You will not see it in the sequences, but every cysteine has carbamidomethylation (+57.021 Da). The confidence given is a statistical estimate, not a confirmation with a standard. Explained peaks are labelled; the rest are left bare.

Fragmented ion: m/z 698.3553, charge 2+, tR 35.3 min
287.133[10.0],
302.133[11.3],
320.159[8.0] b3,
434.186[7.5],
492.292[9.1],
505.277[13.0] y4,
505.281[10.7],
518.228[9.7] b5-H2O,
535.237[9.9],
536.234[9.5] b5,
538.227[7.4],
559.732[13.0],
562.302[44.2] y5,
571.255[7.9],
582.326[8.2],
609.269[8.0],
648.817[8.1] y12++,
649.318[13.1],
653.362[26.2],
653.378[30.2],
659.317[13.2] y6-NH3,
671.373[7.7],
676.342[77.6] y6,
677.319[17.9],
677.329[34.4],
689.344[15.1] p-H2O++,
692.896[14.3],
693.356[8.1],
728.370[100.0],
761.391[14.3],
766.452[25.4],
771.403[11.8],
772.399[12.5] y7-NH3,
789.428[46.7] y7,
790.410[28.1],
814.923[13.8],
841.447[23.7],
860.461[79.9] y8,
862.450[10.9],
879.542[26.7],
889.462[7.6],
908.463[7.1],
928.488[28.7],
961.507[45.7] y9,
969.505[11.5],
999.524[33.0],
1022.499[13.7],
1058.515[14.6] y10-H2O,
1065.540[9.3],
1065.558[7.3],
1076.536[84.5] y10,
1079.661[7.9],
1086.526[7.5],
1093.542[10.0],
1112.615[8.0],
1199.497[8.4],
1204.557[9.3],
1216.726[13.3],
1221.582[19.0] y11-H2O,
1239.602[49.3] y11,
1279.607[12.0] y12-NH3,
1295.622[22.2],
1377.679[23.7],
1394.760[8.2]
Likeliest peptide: VGYN[+0.9840]TAINGPFNK
Match confidence: 99%
Mods: deamidation on N4
Elemental formula: C63H94N16O20
Cleavages seen: 9 of 12
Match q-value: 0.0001
Measured neutral mass: 1394.696 Da

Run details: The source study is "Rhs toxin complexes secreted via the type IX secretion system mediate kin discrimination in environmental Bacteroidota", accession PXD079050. The sample was prepared from Chryseobacterium nematophagum. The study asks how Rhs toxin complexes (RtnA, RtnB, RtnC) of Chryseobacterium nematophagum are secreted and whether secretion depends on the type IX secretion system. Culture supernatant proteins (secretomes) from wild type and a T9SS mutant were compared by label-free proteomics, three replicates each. Experimental condition: material: culture supernatant (secreted proteins); genotype: wild type; time: overnight culture; extract: TCA precipitation. Cleavage enzyme: trypsin. For these measurements the instrument was timsTOF HT.